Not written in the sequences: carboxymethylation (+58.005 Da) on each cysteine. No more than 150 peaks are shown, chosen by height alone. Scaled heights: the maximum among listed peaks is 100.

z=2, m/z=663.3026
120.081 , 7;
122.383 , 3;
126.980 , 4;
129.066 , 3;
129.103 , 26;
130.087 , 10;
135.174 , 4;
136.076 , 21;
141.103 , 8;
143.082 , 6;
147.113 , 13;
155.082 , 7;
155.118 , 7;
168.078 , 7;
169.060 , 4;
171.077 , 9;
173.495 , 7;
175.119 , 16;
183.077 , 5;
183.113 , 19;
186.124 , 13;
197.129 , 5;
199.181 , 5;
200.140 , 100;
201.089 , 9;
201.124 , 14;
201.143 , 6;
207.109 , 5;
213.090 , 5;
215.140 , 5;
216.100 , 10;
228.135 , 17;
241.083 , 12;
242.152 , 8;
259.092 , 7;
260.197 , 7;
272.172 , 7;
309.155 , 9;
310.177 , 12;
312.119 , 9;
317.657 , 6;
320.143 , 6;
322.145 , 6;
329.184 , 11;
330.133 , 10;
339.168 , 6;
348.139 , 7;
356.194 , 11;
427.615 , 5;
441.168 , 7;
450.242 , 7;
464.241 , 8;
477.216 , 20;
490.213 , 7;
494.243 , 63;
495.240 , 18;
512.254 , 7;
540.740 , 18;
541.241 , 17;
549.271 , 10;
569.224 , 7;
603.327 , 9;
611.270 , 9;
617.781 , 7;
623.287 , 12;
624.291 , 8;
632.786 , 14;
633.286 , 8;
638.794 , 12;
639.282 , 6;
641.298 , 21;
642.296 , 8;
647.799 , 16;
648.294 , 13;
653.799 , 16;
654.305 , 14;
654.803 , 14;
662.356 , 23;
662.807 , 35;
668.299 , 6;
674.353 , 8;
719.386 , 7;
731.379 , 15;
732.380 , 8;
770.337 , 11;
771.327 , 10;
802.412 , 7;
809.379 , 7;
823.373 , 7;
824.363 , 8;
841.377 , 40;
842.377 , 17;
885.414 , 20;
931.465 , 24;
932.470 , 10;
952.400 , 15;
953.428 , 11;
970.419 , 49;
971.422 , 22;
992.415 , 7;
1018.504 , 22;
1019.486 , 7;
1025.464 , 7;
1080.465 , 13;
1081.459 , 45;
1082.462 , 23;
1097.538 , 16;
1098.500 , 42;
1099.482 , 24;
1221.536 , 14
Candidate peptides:
#1 NLQEAEEW[Oxidation]YK (0.90)
PTMs: oxidation on W8 | Chemical formula: C59H84N14O21 | Monoisotopic mass: 1324.5935 Da | Precursor mass error: -2.2 ppm | Bonds covered: 8 of 9 | Observed mass: 1324.591 Da
Fragment ions:
- a2, 200.140
- y3-H2O, 494.243
- y7, 970.419
- y8-NH3, 1081.459
- y6, 841.377
- y1-H2O, 129.103
- y8-NH3 isotope, 1082.462
- y7 isotope, 971.422
- y4, 641.298
- imm. Y, 136.076
- y8-H2O(2+), 540.740
- b2, 228.135
- y6 isotope, 842.377
- y8-H2O(2+) isotope, 541.241
- y7-H2O, 952.400
- y8-H2O, 1080.465
- y1, 147.113
- y2, 310.177
- y4-H2O, 623.287
- b3, 356.194
- y5, 770.337
- int(EAE), 330.133
- y1-NH3, 130.087
- int(EAE-H2O), 312.119
- y4-H2O isotope, 624.291
- y4 isotope, 642.296
- y6-H2O, 823.373
- y3, 512.254
- a2 isotope, 201.143
- b3-NH3, 339.168

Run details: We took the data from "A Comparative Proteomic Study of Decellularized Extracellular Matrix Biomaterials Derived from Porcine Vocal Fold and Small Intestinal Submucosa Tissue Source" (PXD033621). The origin of the sample is Sus scrofa. The proteins had been digested by trypsin. Instrument | Orbitrap Fusion.